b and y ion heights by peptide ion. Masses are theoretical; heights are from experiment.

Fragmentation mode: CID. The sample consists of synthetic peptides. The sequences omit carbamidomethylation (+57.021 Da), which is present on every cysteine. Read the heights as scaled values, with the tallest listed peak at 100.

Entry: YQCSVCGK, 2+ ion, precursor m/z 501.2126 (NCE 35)
204.1343 2 y2
275.6363 1 y5²⁺
292.1292 36 b2
364.1649 8 y3
419.6809 5 y7²⁺
452.1598 9 b3
463.2333 3 y4
539.1918 1 b4
550.2654 15 y5
638.2603 2 b5
710.2960 100 y6
798.2909 2 b6
838.3546 2 y7

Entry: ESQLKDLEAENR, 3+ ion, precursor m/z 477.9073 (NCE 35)
175.1190 2 y1
209.6059 1 y3²⁺
245.1244 25 y4²⁺
289.1619 18 y2
309.6457 15 y5²⁺
366.1878 4 y6²⁺
407.7189 2 b7²⁺
418.2045 39 y3
423.7012 3 y7²⁺
458.2245 4 b4
487.7487 45 y8²⁺
489.2416 100 y4
507.7588 3 b9²⁺
544.2908 14 y9²⁺
572.2800 1 b10²⁺
608.3200 9 y10²⁺
618.2842 30 y5
731.3682 2 y6
814.4305 1 b7

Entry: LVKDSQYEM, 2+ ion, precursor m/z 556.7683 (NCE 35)
213.1598 22 b2
228.6445 1 b4²⁺
279.1009 12 y2
341.2547 6 b3
417.7214 8 b7²⁺
442.1642 22 y3
450.6920 5 y7²⁺
456.2816 9 b4
482.2427 56 b8²⁺
500.2262 5 y8²⁺
543.3137 6 b5
570.2228 3 y4
657.2549 3 y5
671.3723 42 b6
772.2818 23 y6
834.4356 39 b7
900.3768 100 y7
963.4782 69 b8
999.4452 4 y8

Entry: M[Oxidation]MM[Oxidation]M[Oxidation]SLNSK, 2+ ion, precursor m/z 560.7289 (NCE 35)
234.1448 30 y2
274.6556 2 y5²⁺
279.0832 24 b2
348.1878 59 y3
421.6910 21 y7²⁺
426.1186 26 b3
461.2718 24 y4
548.3038 41 y5
573.1539 11 b4
660.1860 9 b5
695.3392 64 y6
773.2701 35 b6
842.3746 100 y7
887.3130 30 b7
973.4152 18 y8
974.3450 18 b8

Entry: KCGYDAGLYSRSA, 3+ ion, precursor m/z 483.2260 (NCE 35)
177.0870 2 y2
292.1454 41 y5²⁺
333.1881 7 y3
348.6874 10 y6²⁺
377.1981 11 y7²⁺
412.7167 1 y8²⁺
420.2201 53 y4
433.1973 56 b8²⁺
509.2177 1 b4
514.7289 33 b9²⁺
558.2449 8 b10²⁺
583.2834 100 y5
624.2446 2 b5
636.2955 20 b11²⁺
660.2879 1 y12²⁺
679.8115 10 b12²⁺
695.2817 6 b6
696.3675 4 y6
752.3032 27 b7
753.3890 11 y7
865.3873 22 b8

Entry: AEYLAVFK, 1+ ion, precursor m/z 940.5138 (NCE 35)
294.1812 14 y2
364.1503 17 b3
393.2496 38 y3
464.2867 32 y4
477.2344 14 b4
548.2715 95 b5
577.3708 29 y5
647.3399 100 b6
740.4341 37 y6
794.4083 42 b7
869.4767 2 y7

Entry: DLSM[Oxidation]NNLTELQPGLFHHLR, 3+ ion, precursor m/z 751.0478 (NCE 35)
229.1183 2 b2
288.2030 2 y2
316.1503 4 b3
411.7403 2 y6²⁺
425.2619 6 y3
440.2510 2 y7²⁺
463.1857 2 b4
488.7774 47 y8²⁺
552.8067 4 y9²⁺
562.3209 4 y4
577.2286 6 b5
609.3488 14 y10²⁺
673.8701 18 y11²⁺
691.2715 6 b6
709.3893 6 y5
724.3939 71 y12²⁺
780.9359 24 y13²⁺
804.3557 6 b7
822.4733 2 y6
837.9573 20 y14²⁺
894.9788 65 y15²⁺
913.9407 2 b16²⁺
968.4965 33 y16²⁺
976.5475 14 y8
982.4702 2 b17²⁺
1012.0125 100 y17²⁺
1034.4459 4 b9
1147.5299 4 b10
1275.5885 6 b11

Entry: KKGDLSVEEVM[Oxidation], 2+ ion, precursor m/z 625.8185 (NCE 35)
257.1972 4 b2
265.1216 26 y2
314.2187 1 b3
394.1642 4 y3
429.2456 17 b4
493.7613 16 b9²⁺
523.2068 11 y4
542.3297 22 b5
543.2955 57 b10²⁺
629.3617 1 b6
709.3073 9 y6
728.4301 36 b7
822.3914 11 y7
857.4727 36 b8
937.4183 2 y8
986.5153 50 b9
994.4398 5 y9
1085.5837 100 b10
1122.5347 6 y10

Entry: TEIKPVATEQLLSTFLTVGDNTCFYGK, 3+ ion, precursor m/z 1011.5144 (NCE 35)
344.1816 1 b3
367.1976 9 y3
445.1973 1 y7²⁺
472.2766 1 b4
514.2660 10 y4
549.2955 2 b10²⁺
580.7557 1 y10²⁺
605.8375 2 b11²⁺
631.2795 2 y11²⁺
662.3796 5 b12²⁺
668.3978 5 b6
674.2966 14 y5
687.8215 2 y12²⁺
739.4349 3 b7
756.4194 4 b14²⁺
761.3558 2 y13²⁺
775.3444 7 y6
811.8796 6 y14²⁺
829.9536 6 b15²⁺
840.4825 4 b8
855.3956 2 y15²⁺
886.4957 15 b16²⁺
889.3873 15 y7
911.9376 9 y16²⁺
937.0195 14 b17²⁺
968.4797 24 y17²⁺
969.5251 8 b9
986.5537 39 b18²⁺
1004.4142 15 y8
1061.4357 100 y9
1072.5779 14 b20²⁺
1097.5837 2 b10
1129.5994 9 b21²⁺
1160.5040 21 y10
1180.1232 12 b22²⁺
1210.6677 3 b11
1260.1385 12 b23²⁺
1261.5518 26 y11
1281.1333 2 y23²⁺
1323.7518 3 b12
1333.6727 27 b24²⁺
1374.6359 10 y12
1401.7228 2 y25²⁺
1410.7838 1 b13
1415.2043 69 b25²⁺
1443.7151 2 b26²⁺
1511.8315 2 b14
1521.7042 2 y13
1622.7520 1 y14
1771.9840 2 b16
1972.1001 2 b18

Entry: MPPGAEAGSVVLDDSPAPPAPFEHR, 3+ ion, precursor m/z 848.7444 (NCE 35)
475.7458 10 y8²⁺
559.7907 2 y10²⁺
583.2545 1 b6
603.3067 7 y11²⁺
685.3416 4 y5
718.3337 1 y13²⁺
756.3787 1 y6
774.8757 2 y14²⁺
798.3451 1 b9
824.4099 2 y15²⁺
853.4315 1 y7
897.4135 1 b10
945.9709 4 y18²⁺
950.4843 9 y8
981.4894 5 y19²⁺
996.4819 3 b11
1046.0107 3 y20²⁺
1081.5293 3 y21²⁺
1110.0400 7 y22²⁺
1118.5741 3 y10
1158.5664 100 y23²⁺
1205.6062 3 y11
1207.0928 5 y24²⁺
1320.6332 1 y12
1339.6199 2 b14
1594.7417 2 b17